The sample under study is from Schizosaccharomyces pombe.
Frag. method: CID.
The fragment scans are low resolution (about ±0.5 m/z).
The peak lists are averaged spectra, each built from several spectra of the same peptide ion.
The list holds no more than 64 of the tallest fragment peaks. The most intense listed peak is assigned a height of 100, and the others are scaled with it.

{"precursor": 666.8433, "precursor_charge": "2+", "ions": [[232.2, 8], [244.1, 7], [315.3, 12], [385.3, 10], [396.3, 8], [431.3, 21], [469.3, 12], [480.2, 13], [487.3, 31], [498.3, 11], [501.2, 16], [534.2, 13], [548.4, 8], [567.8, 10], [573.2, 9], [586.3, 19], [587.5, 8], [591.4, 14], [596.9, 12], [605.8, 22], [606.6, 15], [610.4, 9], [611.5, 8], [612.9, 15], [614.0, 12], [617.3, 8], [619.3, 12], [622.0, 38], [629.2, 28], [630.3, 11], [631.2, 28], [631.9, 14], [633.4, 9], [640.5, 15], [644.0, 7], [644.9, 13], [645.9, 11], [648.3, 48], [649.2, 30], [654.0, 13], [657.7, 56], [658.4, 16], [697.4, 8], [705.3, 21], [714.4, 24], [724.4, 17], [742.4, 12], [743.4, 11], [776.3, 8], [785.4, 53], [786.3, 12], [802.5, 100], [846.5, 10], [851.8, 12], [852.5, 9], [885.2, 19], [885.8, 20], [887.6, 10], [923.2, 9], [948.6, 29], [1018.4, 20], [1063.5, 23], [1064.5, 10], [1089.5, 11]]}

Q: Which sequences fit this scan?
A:
  LGVDYAQVGDAPK (99%)

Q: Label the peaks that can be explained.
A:
p-H2O 2+	657.7
y8	785.4
y5	487.3
y9	948.6
y7	714.4
y10	1063.5
b10	1018.4
y6	586.3
b6	619.3
y8 isotope	786.3
y3	315.3
b11	1089.5
b8	846.5
y10 isotope	1064.5
b4	385.3
y12 2+	610.4
b5	548.4
y7-NH3	697.4
y2	244.1

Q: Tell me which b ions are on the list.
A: b4, b5, b6, b8, b10 and b11.

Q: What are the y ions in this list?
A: y2, y3, y5, y6, y7, y8, y9, y10 and y12.

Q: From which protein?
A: ENTH domain-containing protein C19F8.03c (SPBC19F8.03c, O60167), residues 125 to 137.

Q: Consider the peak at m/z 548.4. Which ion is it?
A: The ion b5 accounts for m/z 548.4: the first 5 residues (LGVDY), charge 1+.